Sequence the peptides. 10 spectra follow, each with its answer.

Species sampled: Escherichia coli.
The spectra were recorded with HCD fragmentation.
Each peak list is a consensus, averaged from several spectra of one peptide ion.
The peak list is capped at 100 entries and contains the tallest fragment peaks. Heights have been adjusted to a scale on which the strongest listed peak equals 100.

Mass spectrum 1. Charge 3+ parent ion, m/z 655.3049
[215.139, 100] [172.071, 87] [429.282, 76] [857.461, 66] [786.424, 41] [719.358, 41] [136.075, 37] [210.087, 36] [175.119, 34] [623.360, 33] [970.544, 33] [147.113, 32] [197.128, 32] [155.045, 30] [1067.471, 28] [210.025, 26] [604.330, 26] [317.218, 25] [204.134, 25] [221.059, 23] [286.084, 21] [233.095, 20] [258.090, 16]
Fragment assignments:
* 147.113 = y1
* 429.282 = y4
* 623.360 = y6
* 786.424 = y7
* 857.461 = y8
* 970.544 = y9
* 172.071 = b2
* 155.045 = b2-NH3
* 286.084 = b3-NH3
* 233.095 = int MT
* 136.075 = Imm-Y
Leading candidate: GNMTSEMDGAIAYGHPGKK
ID confidence: fairly confident, 90%
Mods: none
Chemical formula: C82H130N24O28S2

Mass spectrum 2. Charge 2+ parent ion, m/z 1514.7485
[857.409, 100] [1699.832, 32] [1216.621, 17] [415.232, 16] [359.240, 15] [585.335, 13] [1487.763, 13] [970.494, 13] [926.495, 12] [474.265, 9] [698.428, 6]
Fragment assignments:
* 359.240 = y3
* 474.265 = y4
* 857.409 = y8
* 970.494 = y9
* 1216.621 = y11
* 1487.763 = y14
* 1699.832 = y16
* 585.335 = b6
* 698.428 = b7
* 415.232 = int PVFA
Leading candidate: GIPVFAIVDTNSDPDGVDFVIPGNDDAIR
ID confidence: fairly confident, 90%
Mods: none
Chemical formula: C134H206N34O46

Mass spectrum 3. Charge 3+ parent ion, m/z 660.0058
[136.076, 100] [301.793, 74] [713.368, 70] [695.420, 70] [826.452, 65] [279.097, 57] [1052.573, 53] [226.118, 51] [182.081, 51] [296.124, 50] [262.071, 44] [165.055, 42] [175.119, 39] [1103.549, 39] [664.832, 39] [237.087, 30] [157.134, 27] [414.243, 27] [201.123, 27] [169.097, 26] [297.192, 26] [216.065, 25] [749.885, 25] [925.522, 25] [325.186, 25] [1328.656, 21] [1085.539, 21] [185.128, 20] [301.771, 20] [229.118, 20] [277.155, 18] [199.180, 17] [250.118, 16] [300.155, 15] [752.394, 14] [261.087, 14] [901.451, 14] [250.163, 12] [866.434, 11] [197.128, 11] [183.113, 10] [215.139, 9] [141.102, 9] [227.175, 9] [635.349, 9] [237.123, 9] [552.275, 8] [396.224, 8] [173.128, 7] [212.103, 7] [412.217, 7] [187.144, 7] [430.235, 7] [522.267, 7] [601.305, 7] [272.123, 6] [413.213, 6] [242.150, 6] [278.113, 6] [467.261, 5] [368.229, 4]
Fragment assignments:
* 182.081 = y1
* 296.124 = y2
* 272.123 = b3
* 522.267 = b5
* 635.349 = b6
* 901.451 = b8
* 1103.549 = b10
* 552.275 = b10^2
* 1328.656 = b13
* 664.832 = b13^2
* 749.885 = b15^2
* 278.113 = y2-H2O
* 279.097 = y2-NH3
* 1085.539 = b10-H2O
* 226.118 = int PAG
* 242.150 = int VAA
* 300.155 = int TTP
* 325.186 = int PAGV
* 396.224 = int PAGVA
* 467.261 = int PAGVAA
* 136.076 = Imm-Y
Leading candidate: GVDIHLHETTPAGVAAINY
ID confidence: confident, 99%
Mods: none
Chemical formula: C88H136N24O28

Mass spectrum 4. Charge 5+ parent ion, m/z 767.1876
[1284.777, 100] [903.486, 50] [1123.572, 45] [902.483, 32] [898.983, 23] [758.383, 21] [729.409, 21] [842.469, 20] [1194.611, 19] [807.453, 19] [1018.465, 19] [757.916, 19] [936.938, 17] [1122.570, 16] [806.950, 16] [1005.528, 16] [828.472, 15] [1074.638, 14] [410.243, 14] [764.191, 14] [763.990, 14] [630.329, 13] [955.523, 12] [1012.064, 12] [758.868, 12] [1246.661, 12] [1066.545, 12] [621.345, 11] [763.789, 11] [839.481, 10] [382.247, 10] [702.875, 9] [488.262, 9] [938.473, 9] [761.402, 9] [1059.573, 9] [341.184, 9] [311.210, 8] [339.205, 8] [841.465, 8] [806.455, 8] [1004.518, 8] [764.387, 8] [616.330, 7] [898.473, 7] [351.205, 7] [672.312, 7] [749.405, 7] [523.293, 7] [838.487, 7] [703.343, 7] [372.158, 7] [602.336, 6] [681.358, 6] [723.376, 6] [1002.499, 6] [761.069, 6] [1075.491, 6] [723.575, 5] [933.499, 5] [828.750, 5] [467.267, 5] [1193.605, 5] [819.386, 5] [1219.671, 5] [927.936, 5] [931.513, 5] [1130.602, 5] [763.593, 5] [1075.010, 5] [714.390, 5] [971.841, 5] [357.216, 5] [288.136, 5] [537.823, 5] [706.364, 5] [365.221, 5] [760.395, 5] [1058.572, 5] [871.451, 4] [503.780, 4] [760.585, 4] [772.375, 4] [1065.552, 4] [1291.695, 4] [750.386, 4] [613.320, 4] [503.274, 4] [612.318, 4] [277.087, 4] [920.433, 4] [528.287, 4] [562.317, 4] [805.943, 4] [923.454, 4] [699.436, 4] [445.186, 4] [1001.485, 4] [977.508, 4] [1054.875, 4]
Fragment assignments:
* 351.205 = y3
* 488.262 = y4
* 616.330 = y5
* 729.409 = y6
* 828.472 = y7
* 714.390 = y12^2
* 806.950 = y14^2
* 842.469 = y15^2
* 871.451 = y23^3
* 938.473 = y25^3
* 445.186 = b4
* 672.312 = b6
* 819.386 = b7
* 920.433 = b8
* 936.938 = b17^2
* 1018.465 = b18^2
* 1075.010 = b19^2
* 1001.485 = b9-H2O
* 927.936 = b17-H2O^2
* 763.593 = prec-H2O^5
* 763.789 = prec-NH3^5
* 763.990 = prec-NH3^5 M+1
* 764.191 = prec-NH3^5 M+2
* 764.387 = prec-NH3^5 M+3
* 807.453 = y14^2 M+1
Leading candidate: GYSHNLFTVSNEHGLSEYLAGKDELNKVIQHFGK
ID confidence: confident, 99%
Mods: none
Chemical formula: C172H259N47O53

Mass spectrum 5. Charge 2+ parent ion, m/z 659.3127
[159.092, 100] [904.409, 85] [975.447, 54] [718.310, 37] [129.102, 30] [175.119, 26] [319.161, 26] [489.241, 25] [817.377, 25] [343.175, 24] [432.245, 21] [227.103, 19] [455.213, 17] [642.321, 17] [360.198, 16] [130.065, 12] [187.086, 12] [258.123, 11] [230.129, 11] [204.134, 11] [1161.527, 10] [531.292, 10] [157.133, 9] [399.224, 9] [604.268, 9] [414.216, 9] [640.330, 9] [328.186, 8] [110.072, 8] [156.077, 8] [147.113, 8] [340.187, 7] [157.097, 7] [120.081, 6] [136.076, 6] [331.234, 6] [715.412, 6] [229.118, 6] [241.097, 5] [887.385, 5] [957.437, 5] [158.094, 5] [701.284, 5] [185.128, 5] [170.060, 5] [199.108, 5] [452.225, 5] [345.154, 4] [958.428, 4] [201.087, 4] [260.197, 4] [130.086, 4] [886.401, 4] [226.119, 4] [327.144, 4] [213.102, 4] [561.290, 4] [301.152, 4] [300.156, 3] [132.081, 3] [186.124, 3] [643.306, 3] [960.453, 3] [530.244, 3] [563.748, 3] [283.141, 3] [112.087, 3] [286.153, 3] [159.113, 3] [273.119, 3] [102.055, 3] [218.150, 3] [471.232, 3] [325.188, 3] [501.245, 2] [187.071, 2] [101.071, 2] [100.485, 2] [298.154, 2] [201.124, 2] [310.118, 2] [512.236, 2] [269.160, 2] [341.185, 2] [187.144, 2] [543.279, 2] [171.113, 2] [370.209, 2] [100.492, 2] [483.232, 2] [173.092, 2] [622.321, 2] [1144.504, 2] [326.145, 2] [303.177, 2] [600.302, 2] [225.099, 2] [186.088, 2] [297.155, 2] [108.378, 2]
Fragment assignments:
* 175.119 = y1
* 303.177 = y2
* 360.198 = y3
* 489.241 = y4
* 604.268 = y5
* 718.310 = y6
* 817.377 = y7
* 904.409 = y8
* 975.447 = y9
* 1161.527 = y10
* 157.097 = b2
* 343.175 = b3
* 414.216 = b4
* 501.245 = b5
* 958.428 = b9
* 158.094 = y1-NH3
* 286.153 = y2-NH3
* 471.232 = y4-H2O
* 701.284 = y6-NH3
* 886.401 = y8-H2O
* 887.385 = y8-NH3
* 957.437 = y9-H2O
* 1144.504 = y10-NH3
* 483.232 = b5-H2O
* 129.102 = a2
* 186.088 = int GQ
* 187.071 = int EG
* 230.129 = int WA-CO
* 258.123 = int WA
* 283.141 = int SVN-H2O
* 301.152 = int SVN
* 327.144 = int WAS-H2O
* 345.154 = int WAS
* 101.071 = Imm-Q
* 102.055 = Imm-E
* 112.087 = Imm-R-NH3
* 159.092 = Imm-W
Leading candidate: GVWASVNDEGQR
ID confidence: confident, 99%
Mods: none
Chemical formula: C55H84N18O20

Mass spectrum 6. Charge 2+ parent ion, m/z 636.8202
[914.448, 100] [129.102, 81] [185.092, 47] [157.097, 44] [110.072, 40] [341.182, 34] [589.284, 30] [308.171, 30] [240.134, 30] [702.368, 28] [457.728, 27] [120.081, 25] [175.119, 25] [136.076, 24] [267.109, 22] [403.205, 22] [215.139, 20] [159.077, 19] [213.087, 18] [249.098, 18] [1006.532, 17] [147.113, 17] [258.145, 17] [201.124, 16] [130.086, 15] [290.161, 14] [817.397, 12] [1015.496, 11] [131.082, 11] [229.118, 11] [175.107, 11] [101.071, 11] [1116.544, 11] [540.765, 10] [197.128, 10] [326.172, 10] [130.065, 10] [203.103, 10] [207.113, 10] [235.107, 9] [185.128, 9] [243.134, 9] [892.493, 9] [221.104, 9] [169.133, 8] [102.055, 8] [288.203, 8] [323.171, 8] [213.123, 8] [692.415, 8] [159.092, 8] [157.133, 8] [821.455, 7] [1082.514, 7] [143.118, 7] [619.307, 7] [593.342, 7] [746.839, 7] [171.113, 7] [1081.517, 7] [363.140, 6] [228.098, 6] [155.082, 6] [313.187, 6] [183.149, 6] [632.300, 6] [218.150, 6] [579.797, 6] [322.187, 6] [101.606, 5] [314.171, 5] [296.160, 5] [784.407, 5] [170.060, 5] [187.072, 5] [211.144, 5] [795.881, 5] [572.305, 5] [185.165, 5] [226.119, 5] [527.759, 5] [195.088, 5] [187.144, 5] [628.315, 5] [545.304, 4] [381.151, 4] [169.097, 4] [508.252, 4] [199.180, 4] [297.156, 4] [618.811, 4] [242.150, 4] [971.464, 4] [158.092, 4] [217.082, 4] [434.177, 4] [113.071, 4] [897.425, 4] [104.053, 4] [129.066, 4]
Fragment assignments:
* 175.119 = y1
* 403.205 = y4
* 589.284 = y5
* 702.368 = y6
* 817.397 = y7
* 914.448 = y8
* 457.728 = y8^2
* 1015.496 = y9
* 508.252 = y9^2
* 1116.544 = y10
* 157.097 = b2
* 258.145 = b3
* 158.092 = y1-NH3
* 897.425 = y8-NH3
* 240.134 = b3-H2O
* 341.182 = b4-H2O
* 129.102 = a2
* 326.172 = int PDI
* 159.092 = Imm-W
Leading candidate: GVTTPDIWGGNR
ID confidence: confident, 99%
Mods: none
Chemical formula: C55H85N17O18

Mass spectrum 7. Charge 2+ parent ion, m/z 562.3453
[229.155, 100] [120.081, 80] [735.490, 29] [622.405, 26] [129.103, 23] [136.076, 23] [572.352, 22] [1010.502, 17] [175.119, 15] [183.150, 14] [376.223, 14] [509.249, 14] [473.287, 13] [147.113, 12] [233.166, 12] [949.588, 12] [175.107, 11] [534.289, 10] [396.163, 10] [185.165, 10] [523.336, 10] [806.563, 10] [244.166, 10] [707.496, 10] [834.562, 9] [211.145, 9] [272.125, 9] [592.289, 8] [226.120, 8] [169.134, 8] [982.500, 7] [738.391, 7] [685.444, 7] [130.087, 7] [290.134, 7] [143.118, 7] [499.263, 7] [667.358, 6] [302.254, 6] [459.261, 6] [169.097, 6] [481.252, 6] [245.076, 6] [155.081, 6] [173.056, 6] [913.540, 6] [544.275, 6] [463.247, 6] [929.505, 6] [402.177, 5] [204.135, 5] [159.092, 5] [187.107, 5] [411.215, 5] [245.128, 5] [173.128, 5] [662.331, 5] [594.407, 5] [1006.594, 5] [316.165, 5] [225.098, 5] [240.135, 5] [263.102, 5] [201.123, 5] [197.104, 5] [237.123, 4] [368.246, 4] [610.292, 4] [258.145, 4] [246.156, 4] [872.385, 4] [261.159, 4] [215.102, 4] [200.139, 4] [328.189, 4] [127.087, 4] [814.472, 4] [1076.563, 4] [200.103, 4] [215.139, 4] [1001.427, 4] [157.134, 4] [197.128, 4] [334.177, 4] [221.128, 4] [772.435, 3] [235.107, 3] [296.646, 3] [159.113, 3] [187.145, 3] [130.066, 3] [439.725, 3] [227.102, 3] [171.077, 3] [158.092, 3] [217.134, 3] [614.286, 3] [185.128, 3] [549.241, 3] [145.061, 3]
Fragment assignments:
* 175.107 = y2
* 290.134 = y3
* 523.336 = b5
* 622.405 = b6
* 735.490 = b7
* 368.246 = b7^2
* 834.562 = b8
* 949.588 = b9
* 1006.594 = b10
* 272.125 = y3-H2O
* 197.104 = b2-NH3
* 594.407 = a6
* 707.496 = a7
* 806.563 = a8
Leading candidate: GRPLVVLVDGV
ID confidence: fairly confident, 90%
Mods: none
Chemical formula: C51H90N14O14

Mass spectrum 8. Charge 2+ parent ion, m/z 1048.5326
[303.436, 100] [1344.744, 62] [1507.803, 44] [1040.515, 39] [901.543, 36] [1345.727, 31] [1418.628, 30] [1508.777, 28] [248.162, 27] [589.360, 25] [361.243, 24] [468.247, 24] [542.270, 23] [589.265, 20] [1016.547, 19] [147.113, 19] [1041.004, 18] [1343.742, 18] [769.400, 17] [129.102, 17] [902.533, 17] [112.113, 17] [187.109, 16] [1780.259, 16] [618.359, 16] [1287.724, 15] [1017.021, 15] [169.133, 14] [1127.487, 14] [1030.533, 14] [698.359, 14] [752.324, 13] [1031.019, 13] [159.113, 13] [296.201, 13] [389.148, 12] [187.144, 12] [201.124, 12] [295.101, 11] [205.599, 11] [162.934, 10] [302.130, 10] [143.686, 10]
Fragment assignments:
* 147.113 = y1
* 248.162 = y2
* 361.243 = y3
* 589.360 = y5
* 901.543 = y9
* 1287.724 = y13
* 1344.744 = y14
* 1507.803 = y15
* 389.148 = b4
* 589.265 = b6
* 752.324 = b7
* 129.102 = y1-H2O
* 1016.547 = prec-CH4SO^2
* 902.533 = y9 M+1
* 1345.727 = y14 M+1
Leading candidate: GPM(ox)SSLYGSDALGGVVN(deam)IITK
ID confidence: fairly confident, 90%
Mods: oxidation on M3 and deamidation on N17
Chemical formula: C91H150N22O32S

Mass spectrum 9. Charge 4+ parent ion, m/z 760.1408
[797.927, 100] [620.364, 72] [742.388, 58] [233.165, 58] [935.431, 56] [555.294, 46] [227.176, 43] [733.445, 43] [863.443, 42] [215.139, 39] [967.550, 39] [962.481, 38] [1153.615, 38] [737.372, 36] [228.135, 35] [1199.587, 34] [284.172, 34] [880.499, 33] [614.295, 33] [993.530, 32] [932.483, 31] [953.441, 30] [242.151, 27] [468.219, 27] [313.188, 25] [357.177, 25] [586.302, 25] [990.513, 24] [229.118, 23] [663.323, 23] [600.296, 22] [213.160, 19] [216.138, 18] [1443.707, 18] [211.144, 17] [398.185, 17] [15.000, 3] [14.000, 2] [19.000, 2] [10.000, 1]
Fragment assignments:
* 620.364 = y6
* 733.445 = y7
* 880.499 = y8
* 967.550 = y9
* 1153.615 = y10
* 797.927 = y14^2
* 863.443 = y15^2
* 993.530 = y17^2
* 398.185 = b3
* 737.372 = b6
* 953.441 = b8
* 1199.587 = b10
* 600.296 = b10^2
* 1443.707 = b12
* 215.139 = y4-NH3^2
* 935.431 = b8-H2O
* 468.219 = b8-H2O^2
* 213.160 = int LV
* 216.138 = int SK
* 313.188 = int PSK
Leading candidate: HLM(ox)PELESVFLMPSKEWSFISSSLVK
ID confidence: fairly confident, 90%
Mods: oxidation on M3
Chemical formula: C140H217N31O40S2

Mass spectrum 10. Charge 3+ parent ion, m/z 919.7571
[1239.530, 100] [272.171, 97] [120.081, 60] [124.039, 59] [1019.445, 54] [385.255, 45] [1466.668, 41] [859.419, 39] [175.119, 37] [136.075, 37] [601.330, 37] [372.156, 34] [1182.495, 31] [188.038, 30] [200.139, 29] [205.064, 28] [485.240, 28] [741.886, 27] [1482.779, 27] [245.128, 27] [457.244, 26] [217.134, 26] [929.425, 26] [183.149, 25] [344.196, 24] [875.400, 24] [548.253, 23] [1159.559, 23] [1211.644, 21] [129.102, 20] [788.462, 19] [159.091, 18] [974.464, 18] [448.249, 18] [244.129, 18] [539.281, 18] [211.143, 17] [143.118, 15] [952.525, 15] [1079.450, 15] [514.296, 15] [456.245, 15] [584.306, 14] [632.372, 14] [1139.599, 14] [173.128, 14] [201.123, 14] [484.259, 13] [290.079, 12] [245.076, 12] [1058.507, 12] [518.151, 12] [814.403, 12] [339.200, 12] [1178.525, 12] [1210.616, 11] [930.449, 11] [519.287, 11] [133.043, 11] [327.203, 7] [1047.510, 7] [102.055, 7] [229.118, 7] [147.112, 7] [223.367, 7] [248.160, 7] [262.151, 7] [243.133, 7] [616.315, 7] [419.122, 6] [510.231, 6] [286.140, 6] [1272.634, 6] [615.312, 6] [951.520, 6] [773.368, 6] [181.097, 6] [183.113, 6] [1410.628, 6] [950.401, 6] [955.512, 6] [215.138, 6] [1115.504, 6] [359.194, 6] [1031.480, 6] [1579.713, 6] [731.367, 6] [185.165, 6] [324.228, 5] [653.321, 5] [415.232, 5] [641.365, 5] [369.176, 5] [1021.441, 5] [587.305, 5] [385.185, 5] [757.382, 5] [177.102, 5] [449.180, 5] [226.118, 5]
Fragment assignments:
* 175.119 = y1
* 272.171 = y2
* 385.255 = y3
* 514.296 = y4
* 601.330 = y5
* 859.419 = y7
* 1019.445 = y8
* 510.231 = y8^2
* 1182.495 = y9
* 1239.530 = y10
* 1466.668 = y13
* 1579.713 = y14
* 205.064 = b2
* 449.180 = b4
* 548.253 = b5
* 950.401 = b9
* 1079.450 = b10
* 1178.525 = b11
* 584.306 = y5-NH3
* 385.185 = b4-CH4SO
* 484.259 = b5-CH4SO
* 183.149 = int LP-CO
* 201.123 = int EV-CO
* 211.143 = int LP
* 215.138 = int EL-CO
* 217.134 = int PF-CO
* 229.118 = int EV
* 243.133 = int EL
* 245.128 = int PF
* 290.079 = int C(cam)E
* 327.203 = int VLGG
* 344.196 = int PFV
* 415.232 = int PFVA
* 419.122 = int C(cam)EE
* 615.312 = int PFVAEA
* 102.055 = Imm-E
* 120.081 = Imm-F
* 133.043 = Imm-C(cam)
* 136.075 = Imm-Y
Leading candidate: GM(ox)PFVAEAMEVLGGIGYC(cam)EESELPR
ID confidence: confident, 99%
Mods: oxidation on M2 and carbamidomethylation on C18
Chemical formula: C119H185N29O40S3